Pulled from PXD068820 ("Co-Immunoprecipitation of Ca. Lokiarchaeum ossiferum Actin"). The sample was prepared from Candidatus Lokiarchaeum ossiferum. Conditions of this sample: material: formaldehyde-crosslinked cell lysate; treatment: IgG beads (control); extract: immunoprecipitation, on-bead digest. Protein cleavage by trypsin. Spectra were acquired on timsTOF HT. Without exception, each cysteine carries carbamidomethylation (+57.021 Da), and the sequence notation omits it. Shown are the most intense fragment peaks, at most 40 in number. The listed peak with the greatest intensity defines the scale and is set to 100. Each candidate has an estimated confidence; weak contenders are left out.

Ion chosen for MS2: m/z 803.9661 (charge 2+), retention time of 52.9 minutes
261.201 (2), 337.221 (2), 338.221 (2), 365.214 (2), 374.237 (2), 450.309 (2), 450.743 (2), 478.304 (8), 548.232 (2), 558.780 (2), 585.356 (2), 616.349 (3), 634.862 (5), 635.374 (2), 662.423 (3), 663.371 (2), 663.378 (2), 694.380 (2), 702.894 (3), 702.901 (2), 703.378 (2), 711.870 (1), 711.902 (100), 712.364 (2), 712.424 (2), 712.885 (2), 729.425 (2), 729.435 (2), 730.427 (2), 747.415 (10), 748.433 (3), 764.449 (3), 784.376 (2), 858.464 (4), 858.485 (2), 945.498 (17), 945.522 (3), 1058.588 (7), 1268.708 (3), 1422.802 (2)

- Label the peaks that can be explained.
  374.24 [y3]; 616.35 [y5]; 729.43 [y6]; 858.46 [y7]; 945.50 [y8]; 1058.59 [y9]; 1268.71 [y11]; 634.86 [y11++]; 663.38 [y12++]; 1422.80 [y13]; 711.90 [y13++]; 747.42 [y14++]; 662.42 [b7]; 702.89 [y13-H2O++]; 703.38 [y13-NH3++]; 478.30 [int(PGPII)]

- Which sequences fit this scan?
  IAPGPIISELNQNLK [confident]

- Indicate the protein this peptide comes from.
  Large ribosomal subunit protein uL10 (rpl10, A0ABY6HZQ0), residues 130 to 144.